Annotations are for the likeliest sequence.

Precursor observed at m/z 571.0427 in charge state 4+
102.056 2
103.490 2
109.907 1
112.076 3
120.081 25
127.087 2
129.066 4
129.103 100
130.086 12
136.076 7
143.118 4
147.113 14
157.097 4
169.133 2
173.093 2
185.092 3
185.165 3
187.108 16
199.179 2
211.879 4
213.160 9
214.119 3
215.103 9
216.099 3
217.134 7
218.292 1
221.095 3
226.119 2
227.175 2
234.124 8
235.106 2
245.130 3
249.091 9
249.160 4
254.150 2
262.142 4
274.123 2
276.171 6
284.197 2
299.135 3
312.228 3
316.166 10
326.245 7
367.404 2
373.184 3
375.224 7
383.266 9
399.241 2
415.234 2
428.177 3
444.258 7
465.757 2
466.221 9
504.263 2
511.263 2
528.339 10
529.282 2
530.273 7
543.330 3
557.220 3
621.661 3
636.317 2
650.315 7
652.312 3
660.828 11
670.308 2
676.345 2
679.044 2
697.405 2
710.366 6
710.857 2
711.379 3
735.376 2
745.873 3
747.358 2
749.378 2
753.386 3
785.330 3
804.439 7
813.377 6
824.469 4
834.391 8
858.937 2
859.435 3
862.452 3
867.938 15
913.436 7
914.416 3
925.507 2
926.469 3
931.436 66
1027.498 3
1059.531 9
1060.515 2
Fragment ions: y(1)-H2O+ at 129.103, y(8)+ at 931.436, Imm-F at 120.081, y(15)++ at 867.938, y(1)+ at 147.113, y(1)-NH3+ at 130.086, y(11)++ at 660.828, internal PFA at 316.166, y(8)++ at 466.221, y(9)+ at 1059.531, b(2)+ at 249.091, y(7)+ at 834.391, internal KPFA at 444.258, internal PF-CO at 217.134, y(9)++ at 530.273, y(8)-H2O+ at 913.436, y(3)+ at 375.224, internal FK at 276.171, y(12)++ at 710.366, y(2)+ at 262.142, b(8)+ at 862.452, b(2)-CH4SO+ at 185.092, y(16)+++ at 621.661, y(11)-NH3++ at 652.312, internal PSNE at 428.177, y(8)-NH3+ at 914.416, a(2)+ at 221.095, internal PSN at 299.135, internal VN at 214.119, y(15)-NH3++ at 859.435, internal PSNEE at 557.220, internal PF at 245.130, y(13)++ at 745.873, internal PSNEEI at 670.308, b(5)-H2O+ at 529.282, y(15)-H2O++ at 858.937, internal TA at 173.093, internal PFAV at 415.234, y(6)+ at 747.358, b(17)+++ at 636.317, Imm-E at 102.056, y(4)+ at 504.263, internal PFAVNF at 676.345
Best candidate: M(+15.99)TAVKPFAVNFKPSNEEIDK [firm, 99%]
Mods: oxidation on M1
Formula: C102H161N25O32S
Theoretical neutral mass: 2280.1460 Da
Intensity explained: 67%
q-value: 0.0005

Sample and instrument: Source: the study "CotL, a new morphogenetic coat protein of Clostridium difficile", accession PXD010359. The biological source of the sample is Clostridioides difficile 630. Sample details: strain: 630; material: spores; extract: total spore proteins, urea 8 M. The protease used was trypsin. MS/MS on Q Exactive HF, fragmentation by HCD.